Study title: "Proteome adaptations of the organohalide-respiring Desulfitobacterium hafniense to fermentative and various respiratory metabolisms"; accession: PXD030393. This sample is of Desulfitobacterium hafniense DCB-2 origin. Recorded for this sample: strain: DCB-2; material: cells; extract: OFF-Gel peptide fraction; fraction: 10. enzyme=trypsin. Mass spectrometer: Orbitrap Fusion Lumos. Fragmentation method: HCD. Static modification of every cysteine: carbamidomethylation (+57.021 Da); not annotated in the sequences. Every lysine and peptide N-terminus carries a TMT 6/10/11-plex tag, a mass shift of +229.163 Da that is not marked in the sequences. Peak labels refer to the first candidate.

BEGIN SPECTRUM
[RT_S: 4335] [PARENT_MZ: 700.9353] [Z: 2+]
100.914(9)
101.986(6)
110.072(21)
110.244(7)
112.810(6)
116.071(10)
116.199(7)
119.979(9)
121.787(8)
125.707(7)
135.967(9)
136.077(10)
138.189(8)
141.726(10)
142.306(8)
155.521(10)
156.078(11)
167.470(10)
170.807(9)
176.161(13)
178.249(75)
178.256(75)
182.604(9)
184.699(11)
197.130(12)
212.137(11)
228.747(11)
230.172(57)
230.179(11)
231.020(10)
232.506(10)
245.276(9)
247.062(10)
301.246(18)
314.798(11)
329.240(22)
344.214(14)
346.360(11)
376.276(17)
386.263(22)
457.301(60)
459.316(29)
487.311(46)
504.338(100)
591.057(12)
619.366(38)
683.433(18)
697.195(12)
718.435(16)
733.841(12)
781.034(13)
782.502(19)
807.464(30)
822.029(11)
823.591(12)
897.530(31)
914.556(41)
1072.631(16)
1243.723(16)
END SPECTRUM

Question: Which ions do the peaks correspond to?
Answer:
ion	m/z
y1	376.276
y3	504.338
y4	619.366
y5	718.435
y7	914.556
y9	1072.631
b1	329.240
b2	386.263
b3	487.311
b5	683.433
b6	782.502
b7	897.530
a1	301.246
a3	459.316
cleaved tag	230.172

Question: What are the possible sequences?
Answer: VGTPVVDGAK
Match confidence: 0.99

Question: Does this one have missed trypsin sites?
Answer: Zero missed sites.

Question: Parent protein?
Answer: Large ribosomal subunit protein bL21 (rplU, B8FUS3), residues 49 to 58.

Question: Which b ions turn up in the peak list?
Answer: b1, b2, b3, b5, b6 and b7.

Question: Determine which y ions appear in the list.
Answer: y1, y3, y4, y5, y7 and y9.